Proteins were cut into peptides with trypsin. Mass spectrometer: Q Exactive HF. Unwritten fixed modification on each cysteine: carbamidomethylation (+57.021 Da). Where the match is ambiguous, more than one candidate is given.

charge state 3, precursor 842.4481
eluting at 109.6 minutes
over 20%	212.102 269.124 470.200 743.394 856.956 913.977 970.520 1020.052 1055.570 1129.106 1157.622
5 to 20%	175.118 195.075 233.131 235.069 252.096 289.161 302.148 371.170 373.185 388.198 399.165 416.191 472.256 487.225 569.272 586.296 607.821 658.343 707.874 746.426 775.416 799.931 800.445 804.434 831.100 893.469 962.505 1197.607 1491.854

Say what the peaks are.
175.12 = y(1), 195.08 = b(2)-NH3, 212.10 = b(2), 252.10 = b(3)-NH3, 269.12 = b(3), 289.16 = y(2), 302.15 = int. PGF, 373.19 = int. PGFA, 388.20 = a(4), 399.17 = b(4)-NH3, 416.19 = b(4), 470.20 = b(5)-NH3, 472.26 = int. PGFAV, 487.23 = b(5), 569.27 = b(6)-NH3, 586.30 = b(6), 607.82 = y(10) 2+, 658.34 = y(11) 2+, 707.87 = y(12) 2+, 743.39 = y(13) 2+, 775.42 = y(6), 799.93 = y(14) 2+, 804.43 = y(22) 3+, 856.96 = y(15) 2+, 913.98 = y(16) 2+, 970.52 = y(17) 2+, 1020.05 = y(18) 2+, 1055.57 = y(19) 2+, 1129.11 = y(20) 2+, 1157.62 = y(21) 2+, 1197.61 = y(10)-NH3

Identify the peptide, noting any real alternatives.
NPGFAVLNNIAVTPEGRPLFENR [almost certain]